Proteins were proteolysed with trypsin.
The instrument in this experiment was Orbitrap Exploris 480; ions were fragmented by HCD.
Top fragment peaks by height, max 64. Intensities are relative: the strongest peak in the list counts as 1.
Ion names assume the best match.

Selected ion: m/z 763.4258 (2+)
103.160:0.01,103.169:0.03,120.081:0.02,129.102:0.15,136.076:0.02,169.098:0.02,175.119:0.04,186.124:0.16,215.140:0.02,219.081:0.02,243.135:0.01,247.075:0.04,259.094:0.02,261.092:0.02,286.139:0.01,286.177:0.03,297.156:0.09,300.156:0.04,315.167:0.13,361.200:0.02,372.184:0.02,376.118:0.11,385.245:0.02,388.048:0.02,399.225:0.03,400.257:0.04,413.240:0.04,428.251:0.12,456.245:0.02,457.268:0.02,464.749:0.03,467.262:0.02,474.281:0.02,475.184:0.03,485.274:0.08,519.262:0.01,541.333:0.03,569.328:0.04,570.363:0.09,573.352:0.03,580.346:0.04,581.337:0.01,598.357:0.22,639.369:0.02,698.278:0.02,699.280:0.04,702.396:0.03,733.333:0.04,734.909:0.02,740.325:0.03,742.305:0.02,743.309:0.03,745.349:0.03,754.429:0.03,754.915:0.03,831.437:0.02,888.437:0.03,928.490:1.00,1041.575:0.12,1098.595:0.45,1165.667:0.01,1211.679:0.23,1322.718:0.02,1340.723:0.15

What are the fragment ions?
169.098 [b2-NH3], 175.119 [y1], 186.124 [b2], 215.140 [internal-EL-CO], 243.135 [internal-EL], 259.094 [internal-EE], 297.156 [b3-H2O], 300.156 [internal-ELG], 315.167 [b3], 361.200 [y2], 400.257 [a4], 413.240 [internal-ELGL], 428.251 [b4], 464.749 [y7²⁺], 467.262 [b5-H2O], 474.281 [y3], 485.274 [b5], 570.363 [a6], 573.352 [y4], 580.346 [b6-H2O], 581.337 [b6-NH3], 598.357 [b6], 702.396 [y5], 734.909 [y12²⁺], 754.915 [parent-NH3²⁺], 831.437 [y6], 928.490 [y7], 1041.575 [y8], 1098.595 [y9], 1211.679 [y10], 1322.718 [y11-H2O], 1340.723 [y11]

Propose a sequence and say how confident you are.
GKELGLPEEVLWR
Estimated probability: 0.99
Alternatives: none

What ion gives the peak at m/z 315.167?
Assignment for m/z 315.167: b3, i.e. the first 3 residues (GKE), charge 1+.